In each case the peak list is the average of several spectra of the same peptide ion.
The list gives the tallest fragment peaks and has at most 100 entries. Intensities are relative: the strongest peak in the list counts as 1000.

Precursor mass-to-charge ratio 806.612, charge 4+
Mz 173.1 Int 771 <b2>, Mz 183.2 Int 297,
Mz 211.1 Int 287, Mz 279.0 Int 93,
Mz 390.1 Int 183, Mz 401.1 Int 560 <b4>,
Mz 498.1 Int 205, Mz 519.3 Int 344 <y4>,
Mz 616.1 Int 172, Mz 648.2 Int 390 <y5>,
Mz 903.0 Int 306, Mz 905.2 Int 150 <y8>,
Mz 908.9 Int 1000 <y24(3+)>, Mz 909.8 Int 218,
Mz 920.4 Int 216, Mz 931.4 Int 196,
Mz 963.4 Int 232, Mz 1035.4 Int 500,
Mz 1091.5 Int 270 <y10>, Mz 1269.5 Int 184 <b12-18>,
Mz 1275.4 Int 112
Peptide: GDEVVDTTVDKQDESKEQEEGVSAEQDEK - 90%
Modified residues: none | Molecular formula: C129H207N35O61 | Intensity explained: 55% | Bonds covered: 7 of 28

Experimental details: Sampled organism(s): Zea mays. Fragmentation mode: HCD. Expect fragment mass errors of up to 0.5 m/z.